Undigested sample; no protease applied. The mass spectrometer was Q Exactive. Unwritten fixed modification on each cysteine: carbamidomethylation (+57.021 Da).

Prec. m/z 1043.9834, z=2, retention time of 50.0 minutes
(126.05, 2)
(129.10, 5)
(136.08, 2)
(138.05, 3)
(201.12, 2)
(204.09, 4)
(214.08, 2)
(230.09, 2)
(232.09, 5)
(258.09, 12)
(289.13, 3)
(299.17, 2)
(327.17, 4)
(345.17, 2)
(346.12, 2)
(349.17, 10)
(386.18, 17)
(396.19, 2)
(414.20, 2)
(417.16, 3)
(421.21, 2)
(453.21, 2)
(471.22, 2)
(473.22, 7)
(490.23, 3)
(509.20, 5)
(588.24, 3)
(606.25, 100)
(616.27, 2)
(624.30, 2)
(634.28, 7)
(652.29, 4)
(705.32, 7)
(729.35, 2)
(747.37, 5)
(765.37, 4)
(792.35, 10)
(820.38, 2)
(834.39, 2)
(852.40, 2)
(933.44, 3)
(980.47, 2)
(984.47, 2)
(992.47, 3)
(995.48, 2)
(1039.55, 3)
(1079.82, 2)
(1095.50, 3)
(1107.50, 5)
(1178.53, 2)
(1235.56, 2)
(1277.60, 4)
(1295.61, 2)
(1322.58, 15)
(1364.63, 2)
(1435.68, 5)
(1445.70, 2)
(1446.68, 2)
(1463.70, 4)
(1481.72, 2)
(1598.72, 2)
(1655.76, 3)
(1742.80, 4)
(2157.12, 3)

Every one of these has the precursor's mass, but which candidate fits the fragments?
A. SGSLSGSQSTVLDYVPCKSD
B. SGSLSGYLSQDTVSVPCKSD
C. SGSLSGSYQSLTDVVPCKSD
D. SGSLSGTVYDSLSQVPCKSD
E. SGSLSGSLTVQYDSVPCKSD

B
Count the b and y ions that match: 10 for A, 22 for B, 10 for C, 12 for D and 12 for E.

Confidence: very strong
Peak identities:
- Imm-Y, 136.08
- int SL, 201.12
- b3-H2O, 214.08
- int PC-CO, 230.09
- b3, 232.09
- int PC, 258.09
- int CK, 289.13
- b4-H2O, 327.17
- b4, 345.17
- y3, 349.17
- int PCK, 386.18
- b5-H2O, 414.20
- int LSGY, 421.21
- b6-H2O, 471.22
- int PCKS, 473.22
- y4, 509.20
- y5-H2O, 588.24
- y5, 606.25
- a7, 624.30
- b7-H2O, 634.28
- b7, 652.29
- y6, 705.32
- b8-H2O, 747.37
- b8, 765.37
- y7, 792.35
- b9-H2O, 834.39
- b9, 852.40
- b10, 980.47
- y9, 992.47
- b11, 1095.50
- y10, 1107.50
- b12-H2O, 1178.53
- y11, 1235.56
- b13-H2O, 1277.60
- b13, 1295.61
- y12, 1322.58
- b14-H2O, 1364.63
- y13, 1435.68
- b15-H2O, 1463.70
- b15, 1481.72
- y14, 1598.72
- y15, 1655.76
- y16, 1742.80